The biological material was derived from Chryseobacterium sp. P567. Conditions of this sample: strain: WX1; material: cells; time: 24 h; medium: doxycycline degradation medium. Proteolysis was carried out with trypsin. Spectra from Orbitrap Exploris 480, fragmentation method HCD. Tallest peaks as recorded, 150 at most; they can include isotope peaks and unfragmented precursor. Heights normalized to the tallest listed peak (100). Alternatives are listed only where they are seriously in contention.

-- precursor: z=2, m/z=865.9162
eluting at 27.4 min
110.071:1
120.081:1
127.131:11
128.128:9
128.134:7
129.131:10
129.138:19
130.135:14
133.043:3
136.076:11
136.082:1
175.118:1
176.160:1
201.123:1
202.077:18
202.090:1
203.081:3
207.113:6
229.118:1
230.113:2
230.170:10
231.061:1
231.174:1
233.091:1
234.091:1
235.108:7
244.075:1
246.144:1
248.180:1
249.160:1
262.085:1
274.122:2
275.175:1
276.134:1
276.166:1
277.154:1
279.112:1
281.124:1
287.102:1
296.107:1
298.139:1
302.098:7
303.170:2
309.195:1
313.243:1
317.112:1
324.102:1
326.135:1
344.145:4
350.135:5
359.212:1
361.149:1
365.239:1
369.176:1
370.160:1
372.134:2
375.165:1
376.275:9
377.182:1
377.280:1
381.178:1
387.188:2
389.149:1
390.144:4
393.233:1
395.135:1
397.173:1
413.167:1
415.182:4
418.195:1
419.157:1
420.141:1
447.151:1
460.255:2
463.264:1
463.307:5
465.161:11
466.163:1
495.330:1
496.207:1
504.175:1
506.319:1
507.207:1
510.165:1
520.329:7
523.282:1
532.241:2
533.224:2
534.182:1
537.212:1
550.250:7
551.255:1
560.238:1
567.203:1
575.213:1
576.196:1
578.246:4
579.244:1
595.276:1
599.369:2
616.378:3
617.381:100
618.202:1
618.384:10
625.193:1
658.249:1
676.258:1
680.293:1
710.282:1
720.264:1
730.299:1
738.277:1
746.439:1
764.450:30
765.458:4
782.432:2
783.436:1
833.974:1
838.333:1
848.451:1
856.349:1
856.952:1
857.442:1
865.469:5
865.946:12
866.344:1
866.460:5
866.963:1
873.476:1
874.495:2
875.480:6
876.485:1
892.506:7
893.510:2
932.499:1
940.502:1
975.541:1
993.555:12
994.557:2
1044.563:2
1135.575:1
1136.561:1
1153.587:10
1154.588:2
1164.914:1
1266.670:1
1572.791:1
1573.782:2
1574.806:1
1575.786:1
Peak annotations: 376.275 [y1 +K[+229.1629]], 463.307 [y2 +S], 520.329 [y3 +G], 617.381 [y4 +P], 764.450 [y5 +F], 892.506 [y6 +Q], 993.555 [y7 +T], 1153.587 [y8 +C[+57.0215]], 1266.670 [y9 +L], 235.108 [b2 +YA], 350.135 [b3 +D], 465.161 [b4 +D], 578.246 [b5 +L], 738.277 [b6 +C[+57.0215]], 599.369 [y4-H2O], 746.439 [y5-H2O], 874.495 [y6-H2O], 875.480 [y6-NH3], 975.541 [y7-H2O], 1135.575 [y8-H2O], 1136.561 [y8-NH3], 447.151 [b4-H2O], 560.238 [b5-H2O], 720.264 [b6-H2O], 207.113 [a2], 550.250 [a5], 710.282 [a6], 201.123 [DL-CO internal], 229.118 [DL internal], 230.113 [TQ internal], 231.061 [DD internal], 234.091 [C[+57.0215]T-CO internal], 244.075 [C[+57.0215]T-H2O internal], 262.085 [C[+57.0215]T internal], 274.122 [LC[+57.0215] internal], 276.134 [QF internal], 302.098 [ADD internal], 344.145 [DDL internal], 372.134 [C[+57.0215]TQ-H2O internal], 377.182 [TQF internal], 389.149 [DLC[+57.0215] internal], 390.144 [C[+57.0215]TQ internal], 415.182 [ADDL internal], 504.175 [DDLC[+57.0215] internal], 537.212 [C[+57.0215]TQF internal], 120.081 [imm. F], 133.043 [imm. C(cam)], 136.076 [imm. Y], 230.170 [intact tag], 127.131 [reporter ion], 128.128 [reporter ion], 128.134 [reporter ion], 129.131 [reporter ion], 129.138 [reporter ion], 130.135 [reporter ion], 231.174 [intact tag isotope], 377.280 [y1 isotope], 466.163 [b4 isotope], 551.255 [a5 isotope], 579.244 [b5 isotope], 618.384 [y4 isotope], 765.458 [y5 isotope], 876.485 [y6-NH3 isotope], 893.510 [y6 isotope], 994.557 [y7 isotope], 1154.588 [y8 isotope]
First choice: YADDLC[+57.0215]TQFPGSK[+229.1629] (confidence 99%)
PTMs: carbamidomethylation on C6 and a TMT 6/10/11-plex tag on K13 | Monoisotopic mass: 1729.8184 Da | Error: -0.3 ppm | Share of listed intensity explained: 77% | Backbone bonds with an ion: 11 of 12 | From protein: Beta-ketoacyl-[acyl-carrier-protein] synthase III (fabH, A0A411DIT0) | Order taken from the database: Y1-A2